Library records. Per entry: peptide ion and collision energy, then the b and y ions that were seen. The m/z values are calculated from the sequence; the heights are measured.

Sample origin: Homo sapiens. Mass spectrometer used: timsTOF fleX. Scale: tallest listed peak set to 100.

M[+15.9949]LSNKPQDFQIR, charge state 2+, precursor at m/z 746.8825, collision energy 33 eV
#1 348.159 (100) [b3]
#2 462.202 (75) [b4]
#3 563.330 (82) [y4]
#4 590.297 (32) [b5]
#5 806.416 (96) [y6]
#6 903.468 (60) [y7]
#7 930.435 (32) [b8]
#8 1031.563 (64) [y8]
#9 1077.503 (32) [b9]
#10 1145.606 (42) [y9]
#11 1232.638 (64) [y10]

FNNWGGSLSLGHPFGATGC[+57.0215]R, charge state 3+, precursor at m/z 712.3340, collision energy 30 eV
#1 376.162 (65) [b3]
#2 433.203 (67) [y8²⁺]
#3 501.732 (38) [y9²⁺]
#4 562.241 (59) [b4]
#5 564.256 (27) [y5]
#6 586.785 (53) [y11²⁺]
#7 630.301 (61) [y12²⁺]
#8 635.802 (69) [b12²⁺]
#9 686.843 (84) [y13²⁺]
#10 730.359 (36) [y14²⁺]
#11 758.870 (60) [y15²⁺]
#12 787.381 (100) [y16²⁺]
#13 865.398 (51) [y8]
#14 872.416 (50) [b17²⁺]
#15 880.420 (61) [y17²⁺]
#16 937.442 (73) [y18²⁺]
#17 994.463 (53) [y19²⁺]
#18 1002.457 (8) [y9]
#19 1059.479 (49) [y10]

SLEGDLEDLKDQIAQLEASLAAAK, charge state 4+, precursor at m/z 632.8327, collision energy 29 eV
#1 201.123 (40) [b2]
#2 289.187 (76) [y3]
#3 360.224 (79) [y4]
#4 473.308 (70) [y5]
#5 502.214 (47) [b5]
#6 560.340 (53) [y6]
#7 615.298 (51) [b6]
#8 631.377 (79) [y7]
#9 672.320 (47) [b12²⁺]
#10 728.862 (100) [b13²⁺]
#11 744.341 (47) [b7]
#12 760.420 (91) [y8]
#13 764.380 (58) [b14²⁺]
#14 873.504 (92) [y9]
#15 892.991 (27) [y17²⁺]
#16 949.473 (63) [b17²⁺]
#17 957.513 (35) [y18²⁺]
#18 1001.563 (14) [y10]
#19 1072.600 (79) [y11]
#20 1343.633 (22) [b12]

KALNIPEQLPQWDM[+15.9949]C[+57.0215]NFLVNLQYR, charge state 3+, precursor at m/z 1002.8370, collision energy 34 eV
#1 338.182 (93) [y2]
#2 427.266 (31) [b4]
#3 466.241 (86) [y3]
#4 540.350 (62) [b5]
#5 579.325 (21) [y4]
#6 693.368 (36) [y5]
#7 737.352 (40) [y11²⁺]
#8 766.446 (31) [b7]
#9 767.407 (59) [b13²⁺]
#10 792.436 (50) [y6]
#11 840.924 (56) [b14²⁺]
#12 887.906 (39) [y13²⁺]
#13 894.504 (53) [b8]
#14 905.520 (47) [y7]
#15 920.940 (37) [b15²⁺]
#16 977.961 (79) [b16²⁺]
#17 1000.461 (100) [y15²⁺]
#18 1007.588 (61) [b9]
#19 1051.495 (46) [b17²⁺]
#20 1052.589 (44) [y8]
#21 1108.037 (30) [b18²⁺]
#22 1121.033 (46) [y17²⁺]
#23 1157.572 (52) [b19²⁺]
#24 1214.593 (55) [b20²⁺]
#25 1234.080 (48) [y19²⁺]
#26 1271.135 (44) [b21²⁺]

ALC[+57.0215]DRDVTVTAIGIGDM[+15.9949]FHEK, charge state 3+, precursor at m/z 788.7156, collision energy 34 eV
#1 413.214 (48) [y3]
#2 440.187 (64) [y7²⁺]
#3 496.729 (100) [y8²⁺]
#4 515.753 (53) [b9²⁺]
#5 566.277 (57) [b10²⁺]
#6 581.782 (97) [y10²⁺]
#7 601.795 (84) [b11²⁺]
#8 616.287 (51) [b5]
#9 617.300 (69) [y11²⁺]
#10 658.337 (41) [b12²⁺]
#11 667.824 (94) [y12²⁺]
#12 731.314 (50) [b6]
#13 771.901 (68) [b15²⁺]
#14 822.345 (36) [y6]
#15 879.367 (92) [y7]
#16 931.430 (28) [b8]
#17 992.451 (43) [y8]
#18 1044.996 (51) [b19²⁺]
#19 1049.472 (35) [y9]
#20 1131.546 (81) [b10]
#21 1162.556 (32) [y10]
#22 1202.583 (57) [b11]
#23 1233.593 (11) [y11]
#24 1372.689 (10) [b13]

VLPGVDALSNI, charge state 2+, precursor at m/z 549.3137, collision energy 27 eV
#1 333.177 (63) [y3]
#2 446.261 (5) [y4]
#3 466.302 (19) [b5]
#4 581.329 (14) [b6]
#5 632.325 (20) [y6]
#6 652.366 (29) [b7]
#7 765.451 (19) [b8]
#8 788.415 (4) [y8]
#9 852.483 (31) [b9]
#10 885.468 (100) [y9]
#11 966.525 (29) [b10]